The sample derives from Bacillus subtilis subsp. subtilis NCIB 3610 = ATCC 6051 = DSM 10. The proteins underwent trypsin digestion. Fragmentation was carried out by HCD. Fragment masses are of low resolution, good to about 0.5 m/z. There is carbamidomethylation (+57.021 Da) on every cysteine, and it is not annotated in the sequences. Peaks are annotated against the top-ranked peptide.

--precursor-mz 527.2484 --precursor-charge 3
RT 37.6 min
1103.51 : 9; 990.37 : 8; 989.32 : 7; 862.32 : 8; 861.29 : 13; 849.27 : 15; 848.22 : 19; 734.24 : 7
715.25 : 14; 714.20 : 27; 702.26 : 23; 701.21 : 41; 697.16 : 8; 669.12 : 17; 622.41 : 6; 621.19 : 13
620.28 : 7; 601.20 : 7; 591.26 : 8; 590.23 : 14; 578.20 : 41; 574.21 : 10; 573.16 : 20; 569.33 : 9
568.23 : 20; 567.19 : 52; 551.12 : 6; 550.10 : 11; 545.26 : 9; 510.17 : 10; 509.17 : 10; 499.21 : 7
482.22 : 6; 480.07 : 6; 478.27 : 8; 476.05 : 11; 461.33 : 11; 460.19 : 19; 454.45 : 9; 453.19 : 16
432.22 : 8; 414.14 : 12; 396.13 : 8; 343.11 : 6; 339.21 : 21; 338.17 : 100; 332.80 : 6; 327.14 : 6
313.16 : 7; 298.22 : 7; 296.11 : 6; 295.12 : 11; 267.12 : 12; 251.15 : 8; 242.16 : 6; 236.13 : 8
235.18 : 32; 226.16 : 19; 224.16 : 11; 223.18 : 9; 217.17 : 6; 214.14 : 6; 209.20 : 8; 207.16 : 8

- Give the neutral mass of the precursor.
  A neutral mass of 1578.723 Da follows from (m/z − 1.00728) × 3.

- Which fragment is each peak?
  {"338.17": "y2", "567.19": "y4", "701.21": "b6-H2O", "714.20": "y5", "702.26": "b6-H2O isotope", "568.23": "y4 isotope", "573.16": "b5-H2O", "460.19": "b4-H2O", "669.12": "y10(2+)", "453.19": "y3", "715.25": "y5 isotope", "861.29": "y6", "414.14": "y9(3+)", "862.32": "y6 isotope", "591.26": "b5", "620.28": "y9(2+)", "989.32": "y7", "313.16": "a3"}

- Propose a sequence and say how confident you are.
  - ENPHIQFFNDYR - 0.99